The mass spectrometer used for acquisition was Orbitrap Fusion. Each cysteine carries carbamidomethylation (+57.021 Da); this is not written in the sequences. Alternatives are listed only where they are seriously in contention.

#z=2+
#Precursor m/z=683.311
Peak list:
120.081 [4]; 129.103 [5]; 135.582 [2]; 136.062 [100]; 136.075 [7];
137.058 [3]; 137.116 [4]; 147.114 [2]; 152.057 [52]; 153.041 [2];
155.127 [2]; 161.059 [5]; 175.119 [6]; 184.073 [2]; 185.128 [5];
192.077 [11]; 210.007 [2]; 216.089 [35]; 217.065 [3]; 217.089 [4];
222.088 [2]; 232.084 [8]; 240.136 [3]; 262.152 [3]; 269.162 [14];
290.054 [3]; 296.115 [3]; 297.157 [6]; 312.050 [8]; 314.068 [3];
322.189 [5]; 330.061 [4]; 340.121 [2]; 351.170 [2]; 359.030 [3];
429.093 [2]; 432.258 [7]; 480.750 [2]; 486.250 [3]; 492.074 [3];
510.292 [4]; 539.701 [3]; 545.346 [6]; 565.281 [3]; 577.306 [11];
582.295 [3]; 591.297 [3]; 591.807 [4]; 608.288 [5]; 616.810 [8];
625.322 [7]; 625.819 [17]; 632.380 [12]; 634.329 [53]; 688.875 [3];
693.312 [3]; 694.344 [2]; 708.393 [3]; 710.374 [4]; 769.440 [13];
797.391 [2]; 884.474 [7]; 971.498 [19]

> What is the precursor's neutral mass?
It comes to 1364.607 Da, via (m/z − 1.00728) × 2.

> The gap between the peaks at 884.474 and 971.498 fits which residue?
That is a gap of 87.024, so it matches serine (S) (residue mass 87.032).

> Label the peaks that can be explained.
175.119: y1 +R, 262.152: y2 +S, 432.258: y4 +GI, 545.346: y5 +L, 632.380: y6 +S, 769.440: y7 +H, 884.474: y8 +D, 971.498: y9 +S, 486.250: y9++, 577.306: y11-H3PO4++, 184.073: b2-H3PO4, 297.157: b3-H3PO4, 634.329: precursor-H3PO4++

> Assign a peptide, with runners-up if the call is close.
NS(+79.97)LSDHSLGISR
Probability: 0.99